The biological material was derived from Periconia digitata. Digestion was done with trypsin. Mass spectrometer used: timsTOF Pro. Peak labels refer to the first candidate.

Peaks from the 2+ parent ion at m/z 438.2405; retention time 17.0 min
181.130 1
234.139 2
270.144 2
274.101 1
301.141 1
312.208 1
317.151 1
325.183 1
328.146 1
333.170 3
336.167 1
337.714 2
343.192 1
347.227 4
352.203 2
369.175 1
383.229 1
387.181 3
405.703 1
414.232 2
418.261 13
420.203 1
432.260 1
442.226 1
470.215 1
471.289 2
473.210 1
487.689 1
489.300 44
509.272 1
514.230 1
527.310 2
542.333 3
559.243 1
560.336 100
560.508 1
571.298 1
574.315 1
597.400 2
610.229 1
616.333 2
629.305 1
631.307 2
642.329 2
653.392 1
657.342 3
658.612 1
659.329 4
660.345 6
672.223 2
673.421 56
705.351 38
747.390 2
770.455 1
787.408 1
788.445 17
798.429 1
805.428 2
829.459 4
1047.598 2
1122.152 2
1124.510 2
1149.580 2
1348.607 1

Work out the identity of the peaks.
{"560.336": "y6", "673.421": "y7", "489.300": "y5", "788.445": "y8", "418.261": "y4", "347.227": "y3", "542.333": "y6-H2O", "387.181": "b4", "471.289": "y5-H2O", "234.139": "y2", "369.175": "b4-H2O", "343.192": "internal-AALS"}

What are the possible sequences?
* SDIAAALSK [99%]

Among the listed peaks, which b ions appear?
b4.

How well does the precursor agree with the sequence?
-10.9 ppm, based on a calculated m/z of 438.2453.